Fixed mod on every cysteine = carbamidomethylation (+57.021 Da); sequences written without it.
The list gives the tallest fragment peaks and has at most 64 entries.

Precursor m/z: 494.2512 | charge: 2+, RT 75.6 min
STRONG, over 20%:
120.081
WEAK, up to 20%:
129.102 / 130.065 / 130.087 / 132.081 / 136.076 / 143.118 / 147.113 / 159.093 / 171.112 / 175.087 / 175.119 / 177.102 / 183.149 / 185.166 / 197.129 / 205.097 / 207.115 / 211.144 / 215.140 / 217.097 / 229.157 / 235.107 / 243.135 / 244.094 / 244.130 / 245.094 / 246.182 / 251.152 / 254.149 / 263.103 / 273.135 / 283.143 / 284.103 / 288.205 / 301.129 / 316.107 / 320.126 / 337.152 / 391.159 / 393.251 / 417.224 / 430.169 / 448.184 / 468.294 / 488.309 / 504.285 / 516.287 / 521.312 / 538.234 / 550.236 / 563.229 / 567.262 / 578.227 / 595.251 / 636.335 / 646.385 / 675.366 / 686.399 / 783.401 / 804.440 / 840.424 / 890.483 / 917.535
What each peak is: 147.11 = y1 | 246.18 = y2 | 393.25 = y3 | 521.31 = y4 | 636.34 = y5 | 783.40 = y6 | 840.42 = y7 | 205.10 = b2 | 595.25 = b5 | 129.10 = y1-H2O | 130.09 = y1-NH3 | 229.16 = y2-NH3 | 504.29 = y4-NH3 | 578.23 = b5-NH3 | 177.10 = a2 | 235.11 = internal-FD-CO | 244.09 = internal-DQ | 263.10 = internal-FD | 320.13 = internal-GFD | 391.16 = internal-FDQ | 448.18 = internal-GFDQ | 538.23 = internal-FDQF | 120.08 = imm(F)
Candidate peptides:
- FGFDQFVK (almost certain, 99%)
PTMs: none; Elemental formula: C49H66N10O12; Monoisotopic mass: 986.4862 Da; Share of listed intensity explained: 74%; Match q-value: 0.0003; Observed mass: 986.488 Da; Residues whose order the peaks leave open: none

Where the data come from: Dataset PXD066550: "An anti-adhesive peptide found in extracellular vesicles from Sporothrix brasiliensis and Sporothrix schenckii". Taxonomy: Sporothrix sp. The proteins had been digested by trypsin. Instrument used: Orbitrap Exploris 480. Fragmentation used: HCD.